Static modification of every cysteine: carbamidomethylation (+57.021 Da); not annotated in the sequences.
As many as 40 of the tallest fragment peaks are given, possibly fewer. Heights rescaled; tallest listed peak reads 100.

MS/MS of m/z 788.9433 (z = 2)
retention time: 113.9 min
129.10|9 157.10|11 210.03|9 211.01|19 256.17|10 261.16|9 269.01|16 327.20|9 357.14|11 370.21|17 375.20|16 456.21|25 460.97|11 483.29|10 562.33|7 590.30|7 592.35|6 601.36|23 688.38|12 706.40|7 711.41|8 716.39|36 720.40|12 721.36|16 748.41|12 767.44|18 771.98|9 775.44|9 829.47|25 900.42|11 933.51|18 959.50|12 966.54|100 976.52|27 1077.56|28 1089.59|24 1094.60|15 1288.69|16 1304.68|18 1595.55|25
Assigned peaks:
| m/z | ion |
|---|---|
| 129.10 | a1 |
| 157.10 | b1 |
| 256.17 | b2 |
| 261.16 | y2 |
| 327.20 | internal VNL |
| 370.21 | b3 |
| 375.20 | y3 |
| 483.29 | b4 |
| 601.36 | y5 |
| 716.39 | y6 |
| 748.41 | b6 |
| 829.47 | y7 |
| 959.50 | b8-NH3 |
| 966.54 | y8 |
| 976.52 | b8 |
| 1077.56 | y9-NH3 |
| 1089.59 | b9 |
| 1094.60 | y9 |
| 1304.68 | y11-NH3 |
Top candidate: [+43.0058]-LVNLQHLDLLNNK
Est. probability: 0.85
Modified residues: carbamylation on the N-terminus | Share of listed intensity explained: 60% | Bonds covered: 11 of 12 | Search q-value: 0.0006 | Protein's organism: Homo sapiens | Residues whose order the peaks leave open: N12-K13

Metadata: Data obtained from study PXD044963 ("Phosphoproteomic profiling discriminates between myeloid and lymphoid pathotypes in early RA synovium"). The sample under study is from Homo sapiens. Experimental condition: material: synovial tissue biopsy; clinical group: rheumatoid arthritis, lymphoid pathotype; treatment: none (treatment-naive); extract: total proteome. Proteins were cut into peptides with trypsin. Acquired on Q Exactive.